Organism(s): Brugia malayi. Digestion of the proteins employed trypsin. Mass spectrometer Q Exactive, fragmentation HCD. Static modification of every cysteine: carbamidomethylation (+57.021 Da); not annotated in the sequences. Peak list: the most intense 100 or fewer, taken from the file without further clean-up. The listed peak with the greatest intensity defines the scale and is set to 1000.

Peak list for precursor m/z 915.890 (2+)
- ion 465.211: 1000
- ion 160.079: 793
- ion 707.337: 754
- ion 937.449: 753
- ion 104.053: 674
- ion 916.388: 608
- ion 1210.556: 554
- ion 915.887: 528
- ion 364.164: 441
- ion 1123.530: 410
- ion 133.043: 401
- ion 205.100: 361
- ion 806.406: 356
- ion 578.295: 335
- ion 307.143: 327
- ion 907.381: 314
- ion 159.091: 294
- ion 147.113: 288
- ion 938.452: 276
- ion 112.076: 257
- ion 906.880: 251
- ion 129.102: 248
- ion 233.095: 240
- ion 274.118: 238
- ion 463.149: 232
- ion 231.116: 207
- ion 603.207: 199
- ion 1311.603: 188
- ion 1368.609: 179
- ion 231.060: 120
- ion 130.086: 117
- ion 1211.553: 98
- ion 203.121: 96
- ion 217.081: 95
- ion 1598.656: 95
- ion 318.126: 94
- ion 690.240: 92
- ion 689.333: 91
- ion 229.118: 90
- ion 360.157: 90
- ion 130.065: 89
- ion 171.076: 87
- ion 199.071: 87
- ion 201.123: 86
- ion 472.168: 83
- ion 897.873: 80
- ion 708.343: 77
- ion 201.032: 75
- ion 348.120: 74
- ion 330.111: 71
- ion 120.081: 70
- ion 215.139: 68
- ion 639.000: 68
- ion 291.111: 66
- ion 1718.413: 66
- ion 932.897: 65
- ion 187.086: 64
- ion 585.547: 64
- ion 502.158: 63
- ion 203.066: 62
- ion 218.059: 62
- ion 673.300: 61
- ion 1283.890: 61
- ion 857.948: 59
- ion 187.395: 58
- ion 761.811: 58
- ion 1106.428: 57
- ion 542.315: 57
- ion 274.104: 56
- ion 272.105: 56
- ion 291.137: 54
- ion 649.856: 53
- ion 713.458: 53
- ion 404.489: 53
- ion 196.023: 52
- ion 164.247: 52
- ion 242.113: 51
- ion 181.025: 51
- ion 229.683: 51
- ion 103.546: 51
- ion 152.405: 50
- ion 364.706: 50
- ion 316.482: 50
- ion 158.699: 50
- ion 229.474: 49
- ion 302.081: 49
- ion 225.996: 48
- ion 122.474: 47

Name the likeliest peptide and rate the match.
MTDDGTSWMVEITGCK
Assignment confidence: confident, 99%

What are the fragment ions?
y4 = 465.211; y6 = 707.337; y8 = 937.449; immonium M = 104.053; precursor^2 13C = 916.388; y10 = 1210.556; precursor^2 = 915.887; y3 = 364.164; y9 = 1123.530; immonium C(cam) = 133.043; a2 = 205.100; y7 = 806.406; y5 = 578.295; y2 = 307.143; precursor-NH3^2 = 907.381; immonium W = 159.091; y1 = 147.113; y8 13C = 938.452; precursor-H2O^2 = 906.880; y1-H2O = 129.102; b2 = 233.095; internal SW = 274.118; b4 = 463.149; internal MV = 231.116; b6-H2O = 603.207; y11 = 1311.603; internal DD = 231.060; y1-NH3 = 130.086; y10 13C = 1211.553; internal MV-CO = 203.121; internal TD = 217.081; internal WM = 318.126; b7-H2O = 690.240; y6-H2O = 689.333; internal VE = 229.118; internal MVE = 360.157; internal TD-H2O = 199.071; internal VE-CO = 201.123; y6 13C = 708.343; b3 = 348.120; b3-H2O = 330.111; internal IT = 215.139; b5-H2O = 502.158; internal DD-CO = 203.066; internal GC = 218.059; b10-H2O = 1106.428; internal DGT = 274.104

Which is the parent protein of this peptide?
Major allergen (Q9BJC9), residues 43 to 58 (shared; other genes: 1).

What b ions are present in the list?
b2, b3 and b4.

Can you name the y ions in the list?
y1, y2, y3, y4, y5, y6, y7, y8, y9, y10 and y11.